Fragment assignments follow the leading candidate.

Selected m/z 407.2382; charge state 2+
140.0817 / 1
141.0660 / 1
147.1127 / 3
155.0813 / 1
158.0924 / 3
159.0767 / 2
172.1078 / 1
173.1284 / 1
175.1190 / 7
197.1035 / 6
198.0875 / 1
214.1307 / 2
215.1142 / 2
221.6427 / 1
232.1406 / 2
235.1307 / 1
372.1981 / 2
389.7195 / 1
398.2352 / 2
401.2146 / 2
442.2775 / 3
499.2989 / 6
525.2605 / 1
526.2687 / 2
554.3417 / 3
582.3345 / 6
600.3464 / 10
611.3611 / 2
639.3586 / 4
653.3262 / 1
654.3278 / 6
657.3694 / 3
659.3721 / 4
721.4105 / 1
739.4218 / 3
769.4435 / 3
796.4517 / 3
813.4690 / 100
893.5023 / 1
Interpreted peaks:
m/z 175.1190: y1
m/z 232.1406: y2
m/z 442.2775: y4
m/z 221.6427: y4^2
m/z 499.2989: y5
m/z 600.3464: y6
m/z 214.1307: b2
m/z 372.1981: b4
m/z 235.1307: b5^2
m/z 582.3345: b6
m/z 639.3586: b7
m/z 158.0924: y1-NH3
m/z 215.1142: y2-NH3
m/z 739.4218: y7-NH3
m/z 197.1035: b2-NH3
m/z 554.3417: a6
m/z 611.3611: a7
m/z 398.2352: p-H2O^2
m/z 813.4690: p
Sequence: GRTGPLGR, near certain
PTMs: none | Formula: C33H60N14O10 | Precursor mass error: +0.2 ppm | Intensity explained: 80% | Bond coverage: 6 of 7 | Source protein: Collagen alpha-3(VI) chain (COL6A3, P12111) | Location: 2264-2271 | Organism: Homo sapiens | Measured neutral mass: 812.462 Da | Order taken from the database: G1-R2

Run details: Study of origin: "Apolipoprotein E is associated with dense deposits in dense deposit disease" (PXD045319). The sample material stems from Homo sapiens. Sample conditions: material: laser-microdissected glomeruli (FFPE kidney biopsy); clinical group: C3 glomerulonephritis. Proteolysis was carried out with trypsin.